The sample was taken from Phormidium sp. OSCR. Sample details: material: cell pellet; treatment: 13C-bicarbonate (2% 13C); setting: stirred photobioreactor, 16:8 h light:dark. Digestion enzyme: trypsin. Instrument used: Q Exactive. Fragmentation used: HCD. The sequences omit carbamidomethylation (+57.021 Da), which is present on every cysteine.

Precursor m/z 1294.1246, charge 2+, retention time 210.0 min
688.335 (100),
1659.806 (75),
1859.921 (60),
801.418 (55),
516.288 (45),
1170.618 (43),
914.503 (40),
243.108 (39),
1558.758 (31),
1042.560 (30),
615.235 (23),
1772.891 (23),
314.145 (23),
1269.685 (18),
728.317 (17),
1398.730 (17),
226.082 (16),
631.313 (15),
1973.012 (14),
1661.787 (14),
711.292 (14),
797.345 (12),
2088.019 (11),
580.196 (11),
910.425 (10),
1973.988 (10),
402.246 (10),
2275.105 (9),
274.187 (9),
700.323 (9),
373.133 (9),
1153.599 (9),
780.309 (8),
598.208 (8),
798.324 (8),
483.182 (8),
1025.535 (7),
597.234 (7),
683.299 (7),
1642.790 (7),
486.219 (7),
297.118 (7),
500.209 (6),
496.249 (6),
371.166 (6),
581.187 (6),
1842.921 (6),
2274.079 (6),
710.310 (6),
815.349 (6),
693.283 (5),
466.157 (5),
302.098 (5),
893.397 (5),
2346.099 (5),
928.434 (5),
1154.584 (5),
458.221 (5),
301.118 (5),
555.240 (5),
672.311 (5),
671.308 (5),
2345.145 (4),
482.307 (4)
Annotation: no assignments
Interpretation: no reliable match
Measured neutral mass: 2586.235 Da